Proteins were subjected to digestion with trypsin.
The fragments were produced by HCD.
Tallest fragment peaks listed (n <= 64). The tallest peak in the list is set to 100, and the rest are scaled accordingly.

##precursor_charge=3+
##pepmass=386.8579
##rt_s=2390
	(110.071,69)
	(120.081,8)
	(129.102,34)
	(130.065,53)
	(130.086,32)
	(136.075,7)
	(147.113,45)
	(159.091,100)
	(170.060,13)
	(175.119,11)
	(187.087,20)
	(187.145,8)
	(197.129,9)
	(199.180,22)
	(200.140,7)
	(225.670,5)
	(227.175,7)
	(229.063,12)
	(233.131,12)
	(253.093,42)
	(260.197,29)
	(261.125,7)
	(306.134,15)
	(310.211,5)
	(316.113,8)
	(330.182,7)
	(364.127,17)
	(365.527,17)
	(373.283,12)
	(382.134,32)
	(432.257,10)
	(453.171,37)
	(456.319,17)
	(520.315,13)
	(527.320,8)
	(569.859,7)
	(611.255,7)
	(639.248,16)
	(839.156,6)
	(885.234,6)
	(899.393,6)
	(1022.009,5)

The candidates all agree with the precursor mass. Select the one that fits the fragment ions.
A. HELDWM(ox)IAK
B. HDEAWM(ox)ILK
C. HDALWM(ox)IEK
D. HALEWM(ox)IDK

Option B.

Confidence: very high
Matched peaks: 110.071 [Imm-H]; 129.102 [y_1-H2O+]; 130.086 [y_1-NH3+]; 147.113 [y_1+]; 159.091 [Imm-W]; 187.145 [y_3++]; 199.180 [internal IL-CO]; 227.175 [internal IL]; 233.131 [internal M(ox)I-CO]; 253.093 [b_2+]; 260.197 [y_2+]; 261.125 [internal M(ox)I]; 316.113 [internal DEA]; 364.127 [b_3-H2O+]; 365.527 [parent-CH4SO+++]; 373.283 [y_3+]; 382.134 [b_3+]; 453.171 [b_4+]; 456.319 [y_4-CH4SO+]; 520.315 [y_4+]; 611.255 [a_5+]; 639.248 [b_5+]